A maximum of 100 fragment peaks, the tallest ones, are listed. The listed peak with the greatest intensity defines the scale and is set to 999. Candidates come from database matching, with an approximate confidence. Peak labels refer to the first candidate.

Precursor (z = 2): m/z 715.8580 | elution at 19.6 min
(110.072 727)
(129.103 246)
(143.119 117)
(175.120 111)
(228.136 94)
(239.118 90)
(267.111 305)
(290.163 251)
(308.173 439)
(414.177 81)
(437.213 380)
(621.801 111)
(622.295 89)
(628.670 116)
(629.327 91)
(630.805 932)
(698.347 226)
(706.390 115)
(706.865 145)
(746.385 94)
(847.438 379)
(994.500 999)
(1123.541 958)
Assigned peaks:
175.12 y1 +R
746.39 y6
847.44 y7 +T
994.50 y8 +F
1123.54 y9 +E
630.81 y10^2+ +H
308.17 b3 +GLH
437.21 b4 +E
621.80 y10-18^2+
622.30 y10-17^2+
290.16 b3-18
143.12 a2
228.14 internal NL
267.11 internal HE
414.18 internal HEF
110.07 H immonium
Call: GLHEFTDNLQTR - 0.99
PTMs: none
Mass error: +4.5 ppm
Explained intensity: 85%
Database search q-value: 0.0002
Observed mass: 1429.701 Da

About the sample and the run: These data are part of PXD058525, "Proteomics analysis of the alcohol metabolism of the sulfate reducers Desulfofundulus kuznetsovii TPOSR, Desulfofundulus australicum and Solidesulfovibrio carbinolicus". Experimental condition: material: cells; genotype: wild type; treatment: electron donor: ethanol; dose: 20 mM; medium: sulfate basal medium with cobalt and vitamin B12; time: mid-exponential phase. Digestion protease: trypsin. The measurements used Orbitrap Exploris 480 as the mass spectrometer and HCD for fragmentation.